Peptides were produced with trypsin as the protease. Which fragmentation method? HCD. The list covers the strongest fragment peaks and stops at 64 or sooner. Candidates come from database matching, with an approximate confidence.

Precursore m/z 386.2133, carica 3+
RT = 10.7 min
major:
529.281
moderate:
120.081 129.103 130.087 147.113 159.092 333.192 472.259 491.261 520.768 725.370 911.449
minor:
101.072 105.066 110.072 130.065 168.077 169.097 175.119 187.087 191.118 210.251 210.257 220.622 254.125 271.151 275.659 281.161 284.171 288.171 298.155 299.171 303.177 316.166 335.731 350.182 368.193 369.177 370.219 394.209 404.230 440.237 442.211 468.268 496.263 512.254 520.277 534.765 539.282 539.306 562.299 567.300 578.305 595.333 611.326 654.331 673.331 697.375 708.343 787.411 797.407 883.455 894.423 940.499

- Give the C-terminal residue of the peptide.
  Lysine [K].

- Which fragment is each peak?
  101.072: imm. Q | 129.103: y1-H2O+ | 130.087: y1-NH3+ | 147.113: y1+ | 159.092: imm. W | 271.151: NR internal | 316.166: y2-NH3+ | 333.192: y2+ | 370.219: b3+ | 394.209: y7++ | 404.230: y3+ | 472.259: y8++ | 491.261: y4+ | 496.263: NRPQ internal | 520.277: y9-H2O++ | 520.768: y9-NH3++ | 529.281: y9++ | 562.299: y5+ | 578.305: b5-NH3+ | 595.333: b5+ | 673.331: y6-NH3+ | 787.411: y7+

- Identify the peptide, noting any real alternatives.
  * VNRPQASAWK (almost certain, 99%)

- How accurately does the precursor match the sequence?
  The error is +2.7 ppm, given a calculated m/z of 386.2122.

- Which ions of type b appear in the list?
  b3 and b5.

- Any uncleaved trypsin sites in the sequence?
  Count: 0.

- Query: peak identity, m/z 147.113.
  m/z 147.113 = y1+; the last residue (K), charge 1+.